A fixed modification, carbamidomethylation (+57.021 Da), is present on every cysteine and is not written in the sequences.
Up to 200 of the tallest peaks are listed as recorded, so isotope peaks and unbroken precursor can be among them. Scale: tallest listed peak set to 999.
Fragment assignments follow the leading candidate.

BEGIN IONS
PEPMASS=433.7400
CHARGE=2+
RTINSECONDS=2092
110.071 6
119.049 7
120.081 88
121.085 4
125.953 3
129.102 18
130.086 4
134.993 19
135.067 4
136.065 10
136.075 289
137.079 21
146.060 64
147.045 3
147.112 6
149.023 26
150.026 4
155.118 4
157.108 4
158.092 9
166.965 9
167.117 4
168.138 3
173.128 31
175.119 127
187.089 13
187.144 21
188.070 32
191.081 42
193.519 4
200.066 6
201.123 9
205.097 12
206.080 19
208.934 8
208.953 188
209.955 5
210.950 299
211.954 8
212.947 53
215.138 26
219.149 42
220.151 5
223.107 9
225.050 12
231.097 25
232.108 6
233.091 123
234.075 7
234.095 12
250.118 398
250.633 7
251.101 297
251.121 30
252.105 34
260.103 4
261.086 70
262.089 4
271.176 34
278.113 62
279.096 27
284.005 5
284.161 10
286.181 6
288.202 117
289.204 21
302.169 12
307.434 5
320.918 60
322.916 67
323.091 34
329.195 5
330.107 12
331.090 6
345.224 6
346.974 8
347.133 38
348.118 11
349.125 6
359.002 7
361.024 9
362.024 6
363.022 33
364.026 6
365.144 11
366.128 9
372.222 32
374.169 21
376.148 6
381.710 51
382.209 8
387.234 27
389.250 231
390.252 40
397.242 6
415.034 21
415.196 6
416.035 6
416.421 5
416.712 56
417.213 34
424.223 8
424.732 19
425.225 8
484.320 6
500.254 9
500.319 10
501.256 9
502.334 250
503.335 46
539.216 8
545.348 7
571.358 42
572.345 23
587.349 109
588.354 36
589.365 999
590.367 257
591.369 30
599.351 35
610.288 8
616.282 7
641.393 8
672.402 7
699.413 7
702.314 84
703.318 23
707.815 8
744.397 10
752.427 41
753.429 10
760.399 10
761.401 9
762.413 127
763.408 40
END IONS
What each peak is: 175.12 -> y1+; 288.20 -> y2+; 389.25 -> y3+; 502.33 -> y4+; 589.37 -> y5+; 752.43 -> y6+; 278.11 -> b2+; 365.14 -> b3+; 157.11 -> y1-H2O+; 158.09 -> y1-NH3+; 271.18 -> y2-NH3+; 372.22 -> y3-NH3+; 484.32 -> y4-H2O+; 571.36 -> y5-H2O+; 286.18 -> y5-H2O++; 260.10 -> b2-H2O+; 261.09 -> b2-NH3+; 347.13 -> b3-H2O+; 348.12 -> b3-NH3+; 250.12 -> a2+; 424.73 -> precursor-H2O++; 173.13 -> int. SI-CO; 187.14 -> int. IT-CO; 201.12 -> int. SI; 215.14 -> int. IT; 223.11 -> int. YS-CO; 233.09 -> int. YS-H2O; 251.10 -> int. YS; 284.16 -> int. SIT-H2O; 302.17 -> int. SIT; 136.08 -> immonium Y; 137.08 -> immonium Y M+1; 234.10 -> int. YS-H2O M+1; 251.12 -> a2+ M+1; 252.11 -> int. YS M+1; 262.09 -> b2-NH3+ M+1; 289.20 -> y2+ M+1; 390.25 -> y3+ M+1; 503.34 -> y4+ M+1; 590.37 -> y5+ M+1; 591.37 -> y5+ M+2; 753.43 -> y6+ M+1
Peptide matches:
1. NYSITIR (prob. 0.99)
PTMs: none
Formula: C38H63N11O12
Monoisotopic mass: 865.4658 Da
Matched intensity: 63%
Bonds covered: 6 of 6
Protein match: Signal-transducing adaptor protein 1 (STAP1, Q9ULZ2)
Precursor neutral mass: 865.465 Da
Residues the ladder does not order: none

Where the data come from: Species sampled: Homo sapiens. enzyme=trypsin. Peptide fragmentation: HCD.